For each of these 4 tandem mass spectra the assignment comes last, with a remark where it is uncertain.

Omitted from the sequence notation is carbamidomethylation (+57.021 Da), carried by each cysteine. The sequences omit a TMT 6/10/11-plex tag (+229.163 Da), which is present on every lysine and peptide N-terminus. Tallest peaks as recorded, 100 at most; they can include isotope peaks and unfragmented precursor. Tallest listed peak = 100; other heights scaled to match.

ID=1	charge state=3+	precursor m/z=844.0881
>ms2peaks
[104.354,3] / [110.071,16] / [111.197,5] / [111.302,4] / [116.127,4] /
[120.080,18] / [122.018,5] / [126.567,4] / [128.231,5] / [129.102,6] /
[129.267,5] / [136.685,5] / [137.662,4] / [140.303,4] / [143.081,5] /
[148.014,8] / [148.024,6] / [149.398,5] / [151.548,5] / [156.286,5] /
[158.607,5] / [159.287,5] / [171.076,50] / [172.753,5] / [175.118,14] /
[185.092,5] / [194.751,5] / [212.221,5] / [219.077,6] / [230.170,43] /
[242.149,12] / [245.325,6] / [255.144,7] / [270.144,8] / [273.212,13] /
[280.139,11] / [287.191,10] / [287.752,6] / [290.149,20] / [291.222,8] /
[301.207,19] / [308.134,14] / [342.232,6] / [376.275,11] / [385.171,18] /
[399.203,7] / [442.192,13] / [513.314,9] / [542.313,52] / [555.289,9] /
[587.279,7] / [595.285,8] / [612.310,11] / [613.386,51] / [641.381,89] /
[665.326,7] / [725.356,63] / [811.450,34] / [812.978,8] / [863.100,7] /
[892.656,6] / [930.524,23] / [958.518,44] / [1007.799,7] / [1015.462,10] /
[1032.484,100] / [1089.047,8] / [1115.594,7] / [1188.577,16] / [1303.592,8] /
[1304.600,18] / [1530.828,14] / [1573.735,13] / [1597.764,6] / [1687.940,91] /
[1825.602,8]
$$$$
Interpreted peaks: 175.12 = y1 +R, 555.29 = y5, 612.31 = y6 +G, 725.36 = y7 +P(+15.99), 1032.48 = y10 +P(+15.99)GH, 1188.58 = y12 +GV, 1303.59 = y13 +D, 287.19 = b1 +G, 542.31 = b4 +PTG, 641.38 = b5 +V, 811.45 = b7 +P(+15.99)G, 958.52 = b8 +F, 255.14 = y2-NH3, 595.29 = y6-NH3, 1015.46 = y10-NH3, 613.39 = a5, 930.52 = a8, 143.08 = internal P(+15.99)G-CO, 171.08 = internal P(+15.99)G, 270.14 = internal GVP(+15.99), 308.13 = internal P(+15.99)GH, 385.17 = internal P(+15.99)GVD, 442.19 = internal P(+15.99)GVDG, 587.28 = internal P(+15.99)GFP(+15.99)GV, 110.07 = imm(H), 120.08 = imm(F), 230.17 = whole tag
First choice: GPTGVP(+15.99)GFP(+15.99)GVDGVP(+15.99)GHP(+15.99)GP(+15.99)P(+15.99)GPR 0.65; or GPTGVP(+15.99)GFP(+15.99)GVDGVP(+15.99)GHP(+15.99)GPP(+15.99)GP(+15.99)R 0.05
The site of the modification is ambiguous.

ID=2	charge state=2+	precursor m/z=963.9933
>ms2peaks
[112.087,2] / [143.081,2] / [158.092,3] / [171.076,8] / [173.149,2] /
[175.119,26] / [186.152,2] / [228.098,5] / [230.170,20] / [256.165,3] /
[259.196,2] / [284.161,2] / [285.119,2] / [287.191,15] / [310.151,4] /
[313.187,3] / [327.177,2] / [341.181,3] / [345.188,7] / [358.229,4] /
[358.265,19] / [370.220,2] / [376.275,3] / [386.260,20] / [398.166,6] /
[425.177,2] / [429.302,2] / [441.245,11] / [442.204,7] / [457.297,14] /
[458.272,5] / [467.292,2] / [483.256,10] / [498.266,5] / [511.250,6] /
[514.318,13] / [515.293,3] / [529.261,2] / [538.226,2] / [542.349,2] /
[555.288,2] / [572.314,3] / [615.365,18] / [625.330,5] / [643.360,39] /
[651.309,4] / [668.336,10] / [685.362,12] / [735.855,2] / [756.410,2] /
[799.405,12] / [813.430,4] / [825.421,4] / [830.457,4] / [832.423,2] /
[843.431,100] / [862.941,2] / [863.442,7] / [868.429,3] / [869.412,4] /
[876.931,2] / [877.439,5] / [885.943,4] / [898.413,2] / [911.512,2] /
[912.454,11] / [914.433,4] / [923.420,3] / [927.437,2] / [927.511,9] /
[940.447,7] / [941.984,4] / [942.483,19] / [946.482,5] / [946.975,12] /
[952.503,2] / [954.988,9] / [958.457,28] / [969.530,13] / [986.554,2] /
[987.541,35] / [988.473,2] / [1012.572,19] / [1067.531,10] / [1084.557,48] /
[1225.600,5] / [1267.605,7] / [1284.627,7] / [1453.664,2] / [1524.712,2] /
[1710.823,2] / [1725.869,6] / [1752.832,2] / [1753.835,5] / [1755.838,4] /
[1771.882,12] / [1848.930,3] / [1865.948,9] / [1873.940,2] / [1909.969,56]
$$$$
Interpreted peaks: 175.12 = y1 +R, 458.27 = y4 +P(+15.99)GI, 515.29 = y5 +G, 572.31 = y6 +G, 685.36 = y7 +P(+15.99), 843.43 = y9 +GT, 958.46 = y10 +D, 1284.63 = y13 +P(+15.99)GR, 735.86 = y15^2 +GE, 287.19 = b1 +G, 386.26 = b2 +V, 457.30 = b3 +A, 514.32 = b4 +G, 643.36 = b5 +E, 756.41 = b6 +P(+15.99), 813.43 = b7 +G, 969.53 = b8 +R, 1084.56 = b9 +D, 876.93 = b17^2, 158.09 = y1-NH3, 441.25 = y4-NH3, 498.27 = y5-NH3, 555.29 = y6-NH3, 668.34 = y7-NH3, 825.42 = y9-H2O, 940.45 = y10-H2O, 1267.61 = y13-NH3, 1453.66 = y15-NH3, 1524.71 = y16-NH3, 952.50 = b8-NH3, 1067.53 = b9-NH3, 1225.60 = b11-NH3, 868.43 = b17-NH3^2, 259.20 = a1, 358.27 = a2, 429.30 = a3, 615.37 = a5, 954.99 = parent-H2O^2, 143.08 = internal P(+15.99)G-CO, 171.08 = internal P(+15.99)G, 228.10 = internal P(+15.99)GG, 284.16 = internal P(+15.99)GI, 285.12 = internal GGP(+15.99)G, 327.18 = internal P(+15.99)GR, 341.18 = internal GP(+15.99)GI, 398.17 = internal P(+15.99)GGP(+15.99)G, 442.20 = internal P(+15.99)GRD, 511.25 = internal P(+15.99)GGP(+15.99)GI, 112.09 = imm(R-NH3), 230.17 = whole tag
First choice: GVAGEP(+15.99)GRDGTP(+15.99)GGP(+15.99)GIR 0.75

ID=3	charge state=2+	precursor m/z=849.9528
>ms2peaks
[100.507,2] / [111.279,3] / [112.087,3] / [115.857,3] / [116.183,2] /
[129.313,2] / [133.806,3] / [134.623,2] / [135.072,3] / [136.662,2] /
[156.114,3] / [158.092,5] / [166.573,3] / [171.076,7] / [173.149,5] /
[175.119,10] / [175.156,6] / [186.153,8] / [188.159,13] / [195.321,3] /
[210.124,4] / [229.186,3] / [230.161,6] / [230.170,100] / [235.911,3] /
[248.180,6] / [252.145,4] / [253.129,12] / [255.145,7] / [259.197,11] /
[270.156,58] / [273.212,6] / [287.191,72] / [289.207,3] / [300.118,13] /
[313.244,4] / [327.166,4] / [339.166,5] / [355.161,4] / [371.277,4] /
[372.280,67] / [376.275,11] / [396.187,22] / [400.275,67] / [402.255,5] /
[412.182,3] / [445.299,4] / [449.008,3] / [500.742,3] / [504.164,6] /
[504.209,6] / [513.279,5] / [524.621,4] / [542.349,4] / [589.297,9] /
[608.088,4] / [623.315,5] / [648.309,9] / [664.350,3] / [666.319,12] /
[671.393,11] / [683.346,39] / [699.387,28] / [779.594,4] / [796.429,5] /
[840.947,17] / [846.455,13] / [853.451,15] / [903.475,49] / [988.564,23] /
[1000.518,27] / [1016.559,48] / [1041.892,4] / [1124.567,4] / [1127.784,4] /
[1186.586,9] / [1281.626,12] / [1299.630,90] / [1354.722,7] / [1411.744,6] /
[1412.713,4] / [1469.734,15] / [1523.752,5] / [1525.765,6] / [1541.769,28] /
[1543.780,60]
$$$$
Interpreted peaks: 175.12 = y1 +R, 513.28 = y5, 683.35 = y7 +P(+15.99)G, 796.43 = y8 +L, 853.45 = y9 +G, 1000.52 = y10 +F, 1186.59 = y12 +GE, 1299.63 = y13 +P(+15.99), 1412.71 = y14 +L, 287.19 = b1 +G, 400.28 = b2 +L, 699.39 = b5 +P(+15.99)GE, 846.46 = b6 +F, 903.48 = b7 +G, 1016.56 = b8 +L, 1354.72 = b12, 1411.74 = b13 +G, 158.09 = y1-NH3, 270.16 = y2-H2O, 666.32 = y7-NH3, 1281.63 = y13-H2O, 259.20 = a1, 372.28 = a2, 671.39 = a5, 988.56 = a8, 840.95 = parent-H2O^2, 171.08 = internal P(+15.99)G, 300.12 = internal P(+15.99)GE, 339.17 = internal P(+15.99)GPA, 396.19 = internal P(+15.99)GPAG, 504.21 = internal P(+15.99)GEFG, 112.09 = imm(R-NH3), 230.17 = whole tag
First choice: GLP(+15.99)GEFGLP(+15.99)GPAGP(+15.99)R 0.60; or GLP(+15.99)GEFGLP(+15.99)GP(+15.99)AGPR 0.15
The site of the modification is ambiguous.

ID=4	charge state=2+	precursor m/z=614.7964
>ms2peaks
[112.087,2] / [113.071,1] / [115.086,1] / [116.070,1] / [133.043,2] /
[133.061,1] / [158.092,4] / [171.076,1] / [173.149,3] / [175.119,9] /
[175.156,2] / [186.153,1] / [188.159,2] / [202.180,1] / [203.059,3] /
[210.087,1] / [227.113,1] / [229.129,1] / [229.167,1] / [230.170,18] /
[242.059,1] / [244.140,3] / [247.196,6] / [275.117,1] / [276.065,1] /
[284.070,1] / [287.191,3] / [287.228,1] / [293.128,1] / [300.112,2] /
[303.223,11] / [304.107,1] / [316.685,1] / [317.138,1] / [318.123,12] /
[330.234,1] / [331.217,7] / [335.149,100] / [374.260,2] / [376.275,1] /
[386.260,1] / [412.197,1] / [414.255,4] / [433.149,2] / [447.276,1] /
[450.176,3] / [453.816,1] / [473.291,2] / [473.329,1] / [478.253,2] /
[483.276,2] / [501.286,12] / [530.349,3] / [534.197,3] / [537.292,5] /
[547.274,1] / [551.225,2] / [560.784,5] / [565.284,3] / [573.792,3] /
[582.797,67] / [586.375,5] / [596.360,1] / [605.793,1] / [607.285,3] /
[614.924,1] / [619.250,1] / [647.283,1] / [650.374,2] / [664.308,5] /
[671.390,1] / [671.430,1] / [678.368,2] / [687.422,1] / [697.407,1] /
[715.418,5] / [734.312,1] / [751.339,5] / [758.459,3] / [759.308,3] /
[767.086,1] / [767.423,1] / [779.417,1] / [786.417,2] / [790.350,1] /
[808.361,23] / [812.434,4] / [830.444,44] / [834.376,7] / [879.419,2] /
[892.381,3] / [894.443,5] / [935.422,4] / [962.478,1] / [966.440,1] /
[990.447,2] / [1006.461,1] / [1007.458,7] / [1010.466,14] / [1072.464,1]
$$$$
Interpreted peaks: 175.12 = y1 +R, 335.15 = y2 +C, 450.18 = y3 +D, 551.23 = y4 +T, 664.31 = y5 +I, 751.34 = y6 +S, 331.22 = b1 +T, 478.25 = b2 +M(+15.99), 565.28 = b3 +S, 678.37 = b4 +I, 779.42 = b5 +T, 894.44 = b6 +D, 158.09 = y1-NH3, 317.14 = y2-H2O, 318.12 = y2-NH3, 433.15 = y3-NH3, 534.20 = y4-NH3, 647.28 = y5-NH3, 734.31 = y6-NH3, 834.38 = y7-CH4SO, 414.26 = b2-CH4SO, 501.29 = b3-CH4SO, 547.27 = b3-H2O, 715.42 = b5-CH4SO, 830.44 = b6-CH4SO, 303.22 = a1, 537.29 = a3, 650.37 = a4, 582.80 = parent-CH4SO^2, 605.79 = parent-H2O^2, 112.09 = imm(R-NH3), 133.04 = imm(C(cam)), 230.17 = whole tag
First choice: TM(+15.99)SITDCR 0.99

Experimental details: The sample is from Mus musculus. The digesting enzyme was trypsin. The mass spectrometer was Orbitrap Fusion Lumos.